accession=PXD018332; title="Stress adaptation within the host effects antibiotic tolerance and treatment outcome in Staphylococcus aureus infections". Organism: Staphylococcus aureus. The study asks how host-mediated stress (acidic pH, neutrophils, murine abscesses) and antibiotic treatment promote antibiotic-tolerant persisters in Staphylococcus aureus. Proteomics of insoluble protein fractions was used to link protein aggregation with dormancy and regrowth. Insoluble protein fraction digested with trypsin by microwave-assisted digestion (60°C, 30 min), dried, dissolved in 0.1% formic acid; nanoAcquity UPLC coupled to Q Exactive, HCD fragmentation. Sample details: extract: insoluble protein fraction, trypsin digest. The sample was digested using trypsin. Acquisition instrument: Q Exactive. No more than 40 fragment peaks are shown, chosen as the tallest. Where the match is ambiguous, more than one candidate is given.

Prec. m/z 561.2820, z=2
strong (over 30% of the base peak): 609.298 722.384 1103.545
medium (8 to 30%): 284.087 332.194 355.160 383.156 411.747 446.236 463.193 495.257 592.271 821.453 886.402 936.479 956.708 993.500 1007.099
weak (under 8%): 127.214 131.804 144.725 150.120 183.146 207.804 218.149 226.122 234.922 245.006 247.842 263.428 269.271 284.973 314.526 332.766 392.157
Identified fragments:
218.149	y2+ +AK
332.194	y3+ +N
446.236	y4+ +N
609.298	y5+ +Y
722.384	y6+ +I
821.453	y7+ +V
936.479	y8+ +D
993.500	y9+ +G
592.271	y5-NH3+
284.087	b3-NH3+
383.156	b4-NH3+
495.257	b5-H2O+
886.402	b8-H2O+
392.157	YNN internal
463.193	YNNA internal
Rank 1: QGDVIYNNAK
Conf.: 0.99
Chemical formula: C48H76N14O17
Calculated monoisotopic mass: 1120.5513 Da
Precursor mass error: -1.6 ppm
Precursor neutral mass: 1120.549 Da